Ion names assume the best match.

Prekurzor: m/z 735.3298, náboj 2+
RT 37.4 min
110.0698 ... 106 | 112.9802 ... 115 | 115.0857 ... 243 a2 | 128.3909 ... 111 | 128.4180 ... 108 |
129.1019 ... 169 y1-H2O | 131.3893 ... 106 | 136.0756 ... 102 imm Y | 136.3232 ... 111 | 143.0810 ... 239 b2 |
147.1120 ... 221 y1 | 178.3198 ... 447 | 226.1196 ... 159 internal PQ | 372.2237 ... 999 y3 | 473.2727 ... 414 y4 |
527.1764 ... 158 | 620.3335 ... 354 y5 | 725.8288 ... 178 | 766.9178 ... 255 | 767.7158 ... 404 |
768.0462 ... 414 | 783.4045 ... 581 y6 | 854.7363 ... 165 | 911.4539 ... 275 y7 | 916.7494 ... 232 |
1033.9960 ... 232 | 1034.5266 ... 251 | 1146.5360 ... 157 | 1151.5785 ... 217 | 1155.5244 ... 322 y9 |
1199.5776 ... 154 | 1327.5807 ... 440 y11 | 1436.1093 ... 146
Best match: AAGDDEQYFTPQK
Confidence: secure, 99%
Could also be: none
Formula: C64H92N16O24 | Theoretical neutral mass: 1468.6470 Da | Intensity explained: 53% | Backbone bonds with an ion: 8 of 12

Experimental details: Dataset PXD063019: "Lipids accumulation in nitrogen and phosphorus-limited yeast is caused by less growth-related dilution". Species listed for the study: Yarrowia lipolytica and Rhodotorula toruloides. Sample details: strain: IFO0880; material: cells; method: label-free data-dependent acquisition, Orbitrap Fusion Lumos. Peptides were generated by digestion with trypsin. The spectra were recorded with HCD fragmentation.